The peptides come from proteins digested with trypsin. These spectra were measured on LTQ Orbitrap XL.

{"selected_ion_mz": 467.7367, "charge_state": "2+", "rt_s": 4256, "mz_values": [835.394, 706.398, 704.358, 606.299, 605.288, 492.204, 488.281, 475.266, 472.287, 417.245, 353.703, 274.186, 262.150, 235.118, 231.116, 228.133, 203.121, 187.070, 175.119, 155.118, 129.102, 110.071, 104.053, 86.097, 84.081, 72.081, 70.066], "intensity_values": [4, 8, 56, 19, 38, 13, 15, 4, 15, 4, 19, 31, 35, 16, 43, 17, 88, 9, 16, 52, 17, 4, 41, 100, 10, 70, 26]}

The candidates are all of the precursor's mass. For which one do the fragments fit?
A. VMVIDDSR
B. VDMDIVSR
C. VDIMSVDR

Answer: A
Compare the matched b and y ions: 7 for A, 3 for B and 2 for C.

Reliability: confident
Identified fragments: y(1)+ at 175.119; y(2)+ at 262.150; y(4)+ at 492.204; y(5)+ at 605.288; y(6)+ at 704.358; y(7)+ at 835.394; b(2)+ at 231.116; a(2)+ at 203.121; V immonium at 72.081; L/I immonium at 86.097; M immonium at 104.053